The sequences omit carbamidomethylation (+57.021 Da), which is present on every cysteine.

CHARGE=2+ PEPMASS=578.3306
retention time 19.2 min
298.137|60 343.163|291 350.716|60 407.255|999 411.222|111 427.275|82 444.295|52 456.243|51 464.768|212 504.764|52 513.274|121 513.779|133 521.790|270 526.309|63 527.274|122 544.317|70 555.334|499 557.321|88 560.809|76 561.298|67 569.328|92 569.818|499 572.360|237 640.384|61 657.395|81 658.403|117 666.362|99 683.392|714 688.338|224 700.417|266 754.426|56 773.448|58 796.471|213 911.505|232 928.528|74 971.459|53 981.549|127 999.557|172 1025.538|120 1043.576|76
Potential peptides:
- LNDLQGALRR (confidence 0.99)
Modified residues: none
Theoretical neutral mass: 1154.6520 Da
Precursor error: -4.6 ppm
Share of listed intensity explained: 75%
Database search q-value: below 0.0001
Measured neutral mass: 1154.647 Da
Order not shown by the fragments: G6-R9
Annotated peaks:
407.255	y7++
683.392	y6-NH3
555.334	y5-NH3
569.818	precursor-NH3++
343.163	b3
521.790	y9++
700.417	y6
572.360	y5
911.505	y8-NH3
796.471	y7-NH3
464.768	y8++
513.779	y9-NH3++ M+1
981.549	b9
513.274	y9-NH3++
1025.538	y9-NH3
569.328	precursor-H2O++
427.275	y3-NH3
928.528	y8
350.716	y6++
456.243	b4

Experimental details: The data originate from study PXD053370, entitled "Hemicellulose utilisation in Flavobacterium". Organism(s): Flavobacterium sp. F52. The sample: strain: DSM2064 (UW101); material: whole cells; medium: minimal A medium with glucose. The protein sample was treated with trypsin for digestion. The instrument used was Orbitrap Fusion.